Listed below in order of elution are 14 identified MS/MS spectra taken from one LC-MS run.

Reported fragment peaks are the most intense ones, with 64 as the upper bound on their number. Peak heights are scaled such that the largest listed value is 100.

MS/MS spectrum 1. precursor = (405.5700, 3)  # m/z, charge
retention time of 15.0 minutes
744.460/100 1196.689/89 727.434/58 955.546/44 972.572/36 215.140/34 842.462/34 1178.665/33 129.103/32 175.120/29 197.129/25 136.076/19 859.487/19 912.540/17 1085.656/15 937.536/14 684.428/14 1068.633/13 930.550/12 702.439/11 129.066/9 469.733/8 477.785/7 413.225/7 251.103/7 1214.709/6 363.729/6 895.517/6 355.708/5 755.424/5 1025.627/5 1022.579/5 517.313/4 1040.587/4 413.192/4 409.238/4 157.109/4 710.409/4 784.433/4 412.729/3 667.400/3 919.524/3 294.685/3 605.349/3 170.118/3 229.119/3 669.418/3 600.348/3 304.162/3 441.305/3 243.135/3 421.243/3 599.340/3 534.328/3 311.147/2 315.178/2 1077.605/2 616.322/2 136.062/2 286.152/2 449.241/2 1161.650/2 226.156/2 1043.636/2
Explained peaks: y(1)-H2O (157.109) | y(1) (175.120) | a(2) (215.140) | int(ID) (229.119) | b(2) (243.135) | y(2)-H2O (286.152) | y(2) (304.162) | y(5)-H2O²⁺ (363.729) | y(6)-H2O²⁺ (421.243) | int(KRR) (441.305) | y(7)-H2O²⁺ (477.785) | y(8)-H2O²⁺ (534.328) | b(5) (599.340) | y(5)-NH3 (727.434) | y(5) (744.460) | y(6)-NH3 (842.462) | y(6) (859.487) | y(7)-NH3 (955.546) | y(7) (972.572) | b(8)-H2O (1022.579) | b(8) (1040.587) | y(8)-NH3 (1068.633) | y(8) (1085.656)
Match: EIIDKRRER (confident)
Molecular formula: C50H91N19O16
Error: -0.8 ppm
Explained intensity: 53%
Source protein: Structural maintenance of chromosomes protein 5 (SMC5, Q8IY18)
Protein positions: 420-428
Residues the ladder does not order: none

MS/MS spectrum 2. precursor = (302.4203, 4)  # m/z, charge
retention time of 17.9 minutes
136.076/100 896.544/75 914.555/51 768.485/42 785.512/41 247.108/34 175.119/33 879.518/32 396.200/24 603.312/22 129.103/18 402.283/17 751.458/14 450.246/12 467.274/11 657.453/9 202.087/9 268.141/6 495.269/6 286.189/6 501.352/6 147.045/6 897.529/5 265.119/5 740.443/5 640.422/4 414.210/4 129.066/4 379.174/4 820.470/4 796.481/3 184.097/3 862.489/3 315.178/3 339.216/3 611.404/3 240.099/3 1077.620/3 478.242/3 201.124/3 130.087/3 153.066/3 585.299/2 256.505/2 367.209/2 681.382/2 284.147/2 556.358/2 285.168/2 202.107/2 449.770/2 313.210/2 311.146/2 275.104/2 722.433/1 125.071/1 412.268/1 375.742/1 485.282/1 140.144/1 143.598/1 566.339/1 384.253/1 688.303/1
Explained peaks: Imm-Y (136.076) | y(2)-NH3²⁺ (143.598) | y(1) (175.119) | a(2) (265.119) | b(2)-H2O (275.104) | int(QR) (285.168) | y(2)-NH3 (286.189) | int(EQR-H2O) (396.200) | y(3) (402.283) | int(EQR) (414.210) | y(4) (501.352) | y(5)-NH3 (640.422) | y(5) (657.453) | b(5)-H2O (688.303) | y(6)-NH3 (768.485) | y(6) (785.512) | y(7)-H2O (896.544) | y(7)-NH3 (897.529) | y(7) (914.555) | y(8) (1077.620)
Match: EYEQRVVKR (confident)
Molecular formula: C52H87N17O16
Error: +0.4 ppm
Explained intensity: 63%
Source protein: Microtubule-actin cross-linking factor 1, isoforms 1/2/3/4/5 (MACF1, Q9UPN3)
Protein positions: 1062-1070
Residues the ladder does not order: V7-K8

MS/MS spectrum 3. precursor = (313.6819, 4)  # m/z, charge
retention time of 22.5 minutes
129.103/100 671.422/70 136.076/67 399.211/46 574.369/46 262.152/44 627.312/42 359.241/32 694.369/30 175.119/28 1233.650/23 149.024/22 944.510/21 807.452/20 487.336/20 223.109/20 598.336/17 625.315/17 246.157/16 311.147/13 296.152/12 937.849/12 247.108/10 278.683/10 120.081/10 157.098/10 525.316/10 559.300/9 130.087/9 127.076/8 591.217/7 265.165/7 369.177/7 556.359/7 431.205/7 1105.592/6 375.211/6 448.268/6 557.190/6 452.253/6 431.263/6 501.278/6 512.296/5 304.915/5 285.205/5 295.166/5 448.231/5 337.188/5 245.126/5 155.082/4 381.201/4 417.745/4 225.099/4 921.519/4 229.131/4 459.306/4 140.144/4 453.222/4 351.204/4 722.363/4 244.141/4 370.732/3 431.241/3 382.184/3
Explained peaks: Imm-Y (136.076) | b(3)-H2O²⁺ (157.098) | y(1) (175.119) | y(2)-NH3 (229.131) | y(2) (246.157) | y(5)-H2O²⁺ (278.683) | y(3) (359.241) | y(7)²⁺ (417.745) | y(8)-H2O²⁺ (452.253) | y(4) (487.336) | y(9)²⁺ (525.316) | y(5)-H2O (556.359) | y(5) (574.369) | y(6) (671.422) | y(8) (921.519)
Match: TTKSYPSKLAR (confident)
Molecular formula: C55H94N16O17
Error: +0.2 ppm
Explained intensity: 35%
Source protein: WAS/WASL-interacting protein family member 1 (WIPF1, O43516)
Protein positions: 471-481
Residues the ladder does not order: none

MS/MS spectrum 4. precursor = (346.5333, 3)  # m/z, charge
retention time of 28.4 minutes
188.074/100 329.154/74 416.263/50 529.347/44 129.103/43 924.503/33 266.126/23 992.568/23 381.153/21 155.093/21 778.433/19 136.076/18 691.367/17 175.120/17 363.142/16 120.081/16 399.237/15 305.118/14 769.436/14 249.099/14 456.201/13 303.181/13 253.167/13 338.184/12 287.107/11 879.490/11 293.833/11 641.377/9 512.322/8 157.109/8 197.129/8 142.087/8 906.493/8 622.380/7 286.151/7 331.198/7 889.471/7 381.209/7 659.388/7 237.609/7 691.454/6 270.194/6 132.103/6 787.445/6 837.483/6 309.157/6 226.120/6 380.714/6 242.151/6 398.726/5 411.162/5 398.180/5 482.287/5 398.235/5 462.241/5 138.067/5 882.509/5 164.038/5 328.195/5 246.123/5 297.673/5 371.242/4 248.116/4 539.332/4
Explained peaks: y(1) (132.103) | y(2)-H2O (242.151) | b(4)-H2O²⁺ (246.123) | b(2)-H2O (248.116) | b(2)-NH3 (249.099) | b(2) (266.126) | b(3)-H2O (363.142) | b(6)-H2O²⁺ (380.714) | b(3) (381.153) | b(6)-NH3²⁺ (381.209) | y(3)-NH3 (399.237) | y(3) (416.263) | y(4)-NH3 (512.322) | y(4) (529.347) | b(6) (778.433) | b(7)-NH3 (889.471) | b(7) (906.493)
Match: HQDKLRQI (confident)
Molecular formula: C44H76N16O13
Error: +0.3 ppm
Explained intensity: 29%
Residues the ladder does not order: H1-Q2

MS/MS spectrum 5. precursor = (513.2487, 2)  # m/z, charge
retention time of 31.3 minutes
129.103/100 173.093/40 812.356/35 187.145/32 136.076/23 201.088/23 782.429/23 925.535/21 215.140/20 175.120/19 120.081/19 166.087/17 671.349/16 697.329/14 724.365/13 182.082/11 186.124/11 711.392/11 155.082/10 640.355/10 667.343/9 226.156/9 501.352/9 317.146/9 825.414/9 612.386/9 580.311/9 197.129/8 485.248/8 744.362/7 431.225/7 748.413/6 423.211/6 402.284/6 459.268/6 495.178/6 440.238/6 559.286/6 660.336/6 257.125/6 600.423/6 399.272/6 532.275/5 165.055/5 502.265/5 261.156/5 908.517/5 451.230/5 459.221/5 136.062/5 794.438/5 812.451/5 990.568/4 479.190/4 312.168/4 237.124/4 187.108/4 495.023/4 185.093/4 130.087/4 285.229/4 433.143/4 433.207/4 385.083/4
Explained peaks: Imm-F (120.081) | y(1) (166.087) | a(2) (173.093) | b(2) (201.088) | y(2) (237.124) | y(6) (580.311) | y(7) (667.343) | y(8) (724.365) | y(9) (825.414)
Match: AETGSGKTGAF (confident)
Molecular formula: C43H68N12O17
Error: +0.3 ppm
Explained intensity: 20%
Residues the ladder does not order: A1-E2, G6-G9

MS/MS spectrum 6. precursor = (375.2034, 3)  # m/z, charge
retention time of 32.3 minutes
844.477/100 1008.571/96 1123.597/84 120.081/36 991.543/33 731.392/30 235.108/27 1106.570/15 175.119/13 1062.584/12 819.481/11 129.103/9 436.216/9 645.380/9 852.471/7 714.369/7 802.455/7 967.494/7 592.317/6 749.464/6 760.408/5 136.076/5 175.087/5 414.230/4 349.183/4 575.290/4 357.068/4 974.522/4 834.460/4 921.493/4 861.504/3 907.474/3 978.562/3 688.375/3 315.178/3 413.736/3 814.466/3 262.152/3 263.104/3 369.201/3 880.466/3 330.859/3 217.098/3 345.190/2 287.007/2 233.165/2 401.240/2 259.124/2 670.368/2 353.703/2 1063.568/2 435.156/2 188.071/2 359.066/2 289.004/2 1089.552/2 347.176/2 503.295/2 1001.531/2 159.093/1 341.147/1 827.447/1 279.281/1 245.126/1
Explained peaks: Imm-F (120.081) | y(1) (175.119) | a(2) (235.108) | y(2)-NH3 (245.126) | y(2) (262.152) | b(2) (263.104) | y(3) (349.183) | parent-H2O³⁺ (369.201) | y(4) (436.216) | y(5)-NH3 (575.290) | y(5) (592.317) | y(6)-NH3 (731.392) | y(7)-NH3 (844.477) | y(7) (861.504) | y(8)-NH3 (991.543) | y(8) (1008.571) | parent (1123.597)
Match: DFLRRSSSR (confident)
Molecular formula: C46H78N18O15
Error: -0.9 ppm
Explained intensity: 71%
Source protein: Cytohesin-interacting protein (CYTIP, O60759)
Protein positions: 292-300
Residues the ladder does not order: L3-R4

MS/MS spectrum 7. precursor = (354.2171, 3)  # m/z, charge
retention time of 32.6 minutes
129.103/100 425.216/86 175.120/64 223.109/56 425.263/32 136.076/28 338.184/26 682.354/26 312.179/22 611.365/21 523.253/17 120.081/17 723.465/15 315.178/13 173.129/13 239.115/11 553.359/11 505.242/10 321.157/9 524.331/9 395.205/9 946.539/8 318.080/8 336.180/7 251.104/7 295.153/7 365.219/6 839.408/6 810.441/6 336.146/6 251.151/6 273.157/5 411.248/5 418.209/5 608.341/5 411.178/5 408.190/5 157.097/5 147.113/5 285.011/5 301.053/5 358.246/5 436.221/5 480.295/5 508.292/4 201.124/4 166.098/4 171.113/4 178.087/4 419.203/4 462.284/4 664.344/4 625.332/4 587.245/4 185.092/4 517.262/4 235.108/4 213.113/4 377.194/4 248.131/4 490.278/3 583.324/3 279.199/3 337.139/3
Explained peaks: y(1) (175.120) | b(2) (239.115) | y(2)-NH3 (295.153) | y(2) (312.179) | b(3) (338.184) | b(4)-H2O (377.194) | b(4) (395.205) | y(3) (425.263) | a(5) (480.295) | b(5)-H2O (490.278) | b(5) (508.292) | y(4) (553.359) | y(6) (723.465)
Match: HTVGLKLHR (confident)
Molecular formula: C47H81N17O11
Error: -0.6 ppm
Explained intensity: 26%
Source protein: Neuroblast differentiation-associated protein AHNAK (AHNAK, Q09666)
Protein positions: 80-88
Residues the ladder does not order: H1-T2

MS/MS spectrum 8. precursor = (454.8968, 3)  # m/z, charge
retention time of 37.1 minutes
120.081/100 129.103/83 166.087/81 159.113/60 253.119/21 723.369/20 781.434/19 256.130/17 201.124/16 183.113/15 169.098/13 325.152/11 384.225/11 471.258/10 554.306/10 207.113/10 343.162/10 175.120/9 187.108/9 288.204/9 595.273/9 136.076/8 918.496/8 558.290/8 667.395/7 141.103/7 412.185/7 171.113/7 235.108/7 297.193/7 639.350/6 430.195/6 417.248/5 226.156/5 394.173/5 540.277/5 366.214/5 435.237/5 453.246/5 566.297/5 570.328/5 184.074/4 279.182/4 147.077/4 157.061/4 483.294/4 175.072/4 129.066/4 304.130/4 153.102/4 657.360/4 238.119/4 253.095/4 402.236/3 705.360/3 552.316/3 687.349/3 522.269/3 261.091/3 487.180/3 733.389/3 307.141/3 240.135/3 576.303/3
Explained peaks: y(1) (175.120) | a(2) (201.124) | y(2) (288.204) | y(3) (417.248) | y(4) (554.306) | y(5) (667.395) | y(6) (781.434) | y(7) (918.496)
Match: EVTDHNLHELR (fairly confident)
Molecular formula: C57H91N19O20
Error: -0.2 ppm
Explained intensity: 11%
Source protein: U3 small nucleolar ribonucleoprotein protein IMP3 (IMP3, Q9NV31)
Protein positions: 22-32
Residues the ladder does not order: E1-D4

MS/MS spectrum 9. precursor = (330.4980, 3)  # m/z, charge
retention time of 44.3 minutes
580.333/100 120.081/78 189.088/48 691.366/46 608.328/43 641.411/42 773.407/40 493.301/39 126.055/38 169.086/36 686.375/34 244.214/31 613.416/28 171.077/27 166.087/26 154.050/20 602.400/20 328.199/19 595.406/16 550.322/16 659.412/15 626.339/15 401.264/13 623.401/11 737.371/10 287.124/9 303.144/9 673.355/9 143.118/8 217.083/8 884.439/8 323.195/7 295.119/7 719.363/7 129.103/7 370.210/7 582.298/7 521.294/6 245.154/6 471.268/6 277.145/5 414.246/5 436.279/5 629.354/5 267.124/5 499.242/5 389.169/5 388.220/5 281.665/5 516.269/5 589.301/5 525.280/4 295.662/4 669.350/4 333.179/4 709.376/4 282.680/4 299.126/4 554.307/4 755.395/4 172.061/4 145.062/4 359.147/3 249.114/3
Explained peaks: Imm-F (120.081) | y(1) (166.087) | a(2) (189.088) | b(2) (217.083) | y(2) (303.144) | int(SGLR) (414.246) | y(4)-NH3 (499.242) | y(4) (516.269) | y(5) (629.354) | y(6)-NH3 (669.350) | y(6) (686.375) | y(7)-H2O (755.395) | y(7) (773.407) | y(8)-H2O (884.439)
Match: SESGLRGHF (confident)
Molecular formula: C42H64N14O14
Error: -0.5 ppm
Explained intensity: 27%
Source protein: Heterogeneous nuclear ribonucleoprotein A0 (HNRNPA0, Q13151)
Protein positions: 19-27
Residues the ladder does not order: S1-E2, R6-G7

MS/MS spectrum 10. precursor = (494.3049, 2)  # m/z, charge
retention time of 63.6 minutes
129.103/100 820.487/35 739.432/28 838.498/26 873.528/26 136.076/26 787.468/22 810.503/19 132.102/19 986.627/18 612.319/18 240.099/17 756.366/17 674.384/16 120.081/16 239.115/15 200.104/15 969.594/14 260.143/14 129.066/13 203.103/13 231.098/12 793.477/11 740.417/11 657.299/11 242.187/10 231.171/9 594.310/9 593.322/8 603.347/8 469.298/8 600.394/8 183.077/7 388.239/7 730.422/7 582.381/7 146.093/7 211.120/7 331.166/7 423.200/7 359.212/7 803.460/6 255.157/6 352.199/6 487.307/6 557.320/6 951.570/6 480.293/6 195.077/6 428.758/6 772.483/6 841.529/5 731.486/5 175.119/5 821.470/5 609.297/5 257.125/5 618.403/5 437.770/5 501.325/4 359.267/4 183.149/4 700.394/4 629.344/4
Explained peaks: y(1) (132.102) | y(2) (231.171) | b(2)-H2O (239.115) | b(2)-NH3 (240.099) | b(2) (257.125) | b(3)-H2O (352.199) | int(MKV) (359.212) | y(3) (359.267) | int(KMK) (388.239) | b(7)²⁺ (428.758) | b(4)-H2O (480.293) | int(KMKV) (487.307) | int(LKMK) (501.325) | b(5)-NH3 (612.319) | y(5) (618.403) | b(5) (629.344) | y(6) (731.486) | b(6)-H2O (739.432) | b(6)-NH3 (740.417) | b(7)-H2O (838.498)
Match: QQLKMKVI (confident)
Molecular formula: C44H82N12O11S
Error: +0.6 ppm
Explained intensity: 27%
Source protein: Required for excision 1-B domain-containing protein (REX1BD, Q96EN9)
Protein positions: 173-180
Residues the ladder does not order: K4-M5

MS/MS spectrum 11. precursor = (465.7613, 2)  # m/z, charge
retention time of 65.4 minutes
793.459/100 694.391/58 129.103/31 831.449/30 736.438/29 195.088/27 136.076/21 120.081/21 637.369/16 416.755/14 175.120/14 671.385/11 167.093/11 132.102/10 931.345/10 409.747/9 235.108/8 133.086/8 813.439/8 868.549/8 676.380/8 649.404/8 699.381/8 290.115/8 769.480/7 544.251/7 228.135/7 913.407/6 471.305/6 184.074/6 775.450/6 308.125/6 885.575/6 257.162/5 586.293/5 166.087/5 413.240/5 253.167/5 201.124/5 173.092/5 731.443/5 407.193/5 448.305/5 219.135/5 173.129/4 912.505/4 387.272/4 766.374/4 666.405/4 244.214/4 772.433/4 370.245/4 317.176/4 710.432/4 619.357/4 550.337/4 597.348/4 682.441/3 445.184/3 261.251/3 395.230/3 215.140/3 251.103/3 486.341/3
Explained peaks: Imm-Y (136.076) | a(2) (167.093) | b(2) (195.088) | y(2)-NH3 (257.162) | int(GSY-H2O) (290.115) | int(GSY) (308.125) | y(3)-NH3 (370.245) | y(3) (387.272) | int(GSYV) (407.193) | b(4) (445.184) | y(4) (486.341) | b(5) (544.251) | y(5) (649.404) | y(6) (736.438) | y(7)-H2O (775.450) | y(7) (793.459) | b(7) (813.439)
Match: HGSYVLRV (confident)
Molecular formula: C42H67N13O11
Error: -0.3 ppm
Explained intensity: 39%
Source protein: Docking protein 1 (DOK1, Q99704)
Protein positions: 171-178
Residues the ladder does not order: L6-R7

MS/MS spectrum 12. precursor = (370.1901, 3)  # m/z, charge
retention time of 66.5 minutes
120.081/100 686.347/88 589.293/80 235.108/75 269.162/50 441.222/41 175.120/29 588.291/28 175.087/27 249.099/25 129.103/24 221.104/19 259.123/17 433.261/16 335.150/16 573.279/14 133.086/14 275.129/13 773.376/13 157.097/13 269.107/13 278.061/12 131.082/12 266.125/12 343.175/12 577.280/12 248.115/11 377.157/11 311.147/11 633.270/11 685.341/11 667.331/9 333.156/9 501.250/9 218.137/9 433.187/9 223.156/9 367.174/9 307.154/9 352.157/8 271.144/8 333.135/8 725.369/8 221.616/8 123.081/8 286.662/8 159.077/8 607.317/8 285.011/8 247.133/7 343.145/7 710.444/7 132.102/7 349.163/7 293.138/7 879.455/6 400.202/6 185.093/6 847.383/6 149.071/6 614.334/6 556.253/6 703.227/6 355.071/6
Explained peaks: y(1) (132.102) | b(3)-H2O²⁺ (175.087) | y(2) (269.162) | b(3)-H2O (349.163) | b(3) (367.174) | y(3) (400.202) | y(4) (501.250) | y(5) (614.334) | y(6)-NH3 (725.369) | y(7) (879.455)
Match: TQHQLTMHI (fairly confident)
Molecular formula: C47H77N15O14S
Error: -0.9 ppm
Explained intensity: 13%
Source protein: Ras-responsive element-binding protein 1 (RREB1, Q92766)
Protein positions: 77-85
Residues the ladder does not order: T1-Q2

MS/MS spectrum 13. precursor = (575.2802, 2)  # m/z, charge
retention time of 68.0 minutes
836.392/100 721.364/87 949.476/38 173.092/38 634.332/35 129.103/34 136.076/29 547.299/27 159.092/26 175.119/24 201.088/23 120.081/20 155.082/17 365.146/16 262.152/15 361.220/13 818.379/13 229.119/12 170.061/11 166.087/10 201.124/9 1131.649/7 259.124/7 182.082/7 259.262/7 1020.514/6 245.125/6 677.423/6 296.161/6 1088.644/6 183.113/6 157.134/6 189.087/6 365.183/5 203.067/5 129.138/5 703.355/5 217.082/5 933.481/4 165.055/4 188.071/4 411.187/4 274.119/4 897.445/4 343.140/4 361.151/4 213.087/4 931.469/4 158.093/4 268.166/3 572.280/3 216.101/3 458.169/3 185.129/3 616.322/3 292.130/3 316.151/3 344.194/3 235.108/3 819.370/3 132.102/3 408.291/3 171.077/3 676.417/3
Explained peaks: int(AL-CO) (157.134) | y(1)-NH3 (158.093) | Imm-W (159.092) | a(2) (173.092) | y(1) (175.119) | int(AL) (185.129) | b(2) (201.088) | int(LD-CO) (201.124) | int(DS) (203.067) | int(LD) (229.119) | y(2)-NH3 (245.125) | y(2) (262.152) | int(SW) (274.119) | b(3)-H2O (296.161) | int(LDS) (316.151) | int(SSW-H2O) (343.140) | y(3)-NH3 (344.194) | int(SSW) (361.151) | y(3) (361.220) | b(4)-H2O (411.187) | y(4) (547.299) | y(5)-H2O (616.322) | y(5) (634.332) | y(6)-H2O (703.355) | y(6) (721.364) | y(7)-H2O (818.379) | y(7)-NH3 (819.370) | y(7) (836.392) | y(8)-H2O (931.469) | y(8) (949.476) | y(9) (1020.514)
Match: EALDSSWVSR (confident)
Molecular formula: C49H76N14O18
Error: -0.3 ppm
Explained intensity: 68%
Source protein: TCF3 fusion partner (TFPT, P0C1Z6)
Protein positions: 227-236
Residues the ladder does not order: none

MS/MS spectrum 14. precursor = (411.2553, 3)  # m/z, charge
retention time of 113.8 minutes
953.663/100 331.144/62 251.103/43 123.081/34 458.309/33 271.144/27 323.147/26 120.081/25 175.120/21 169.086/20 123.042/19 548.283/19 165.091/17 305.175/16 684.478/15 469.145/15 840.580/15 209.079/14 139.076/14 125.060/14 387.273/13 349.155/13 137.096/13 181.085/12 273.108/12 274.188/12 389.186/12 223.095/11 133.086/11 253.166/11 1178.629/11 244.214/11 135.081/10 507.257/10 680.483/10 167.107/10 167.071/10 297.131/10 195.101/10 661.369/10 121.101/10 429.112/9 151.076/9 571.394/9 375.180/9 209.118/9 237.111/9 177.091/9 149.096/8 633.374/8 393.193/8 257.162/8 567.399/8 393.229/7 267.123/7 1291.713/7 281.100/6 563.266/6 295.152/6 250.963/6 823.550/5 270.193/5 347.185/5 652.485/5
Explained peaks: y(1) (175.120) | a(2) (251.103) | y(2)-NH3 (257.162) | y(2) (274.188) | y(3) (387.273) | y(4) (458.309) | b(4) (548.283) | y(5) (571.394) | a(5) (633.374) | b(5) (661.369) | y(6) (684.478) | y(7)-NH3 (823.550) | y(7) (840.580) | y(8) (953.663)
Match: DYIRLLAIVR (confident)
Molecular formula: C57H98N16O14
Error: -0.6 ppm
Explained intensity: 33%
Source protein: Sorting nexin-1 (SNX1, Q13596)
Protein positions: 398-407
Residues the ladder does not order: D1-Y2

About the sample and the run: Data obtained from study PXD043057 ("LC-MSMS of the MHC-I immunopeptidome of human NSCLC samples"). Sample organism: Homo sapiens. Proteolytic digestion was not part of the sample preparation. MS instrument: orbitrap.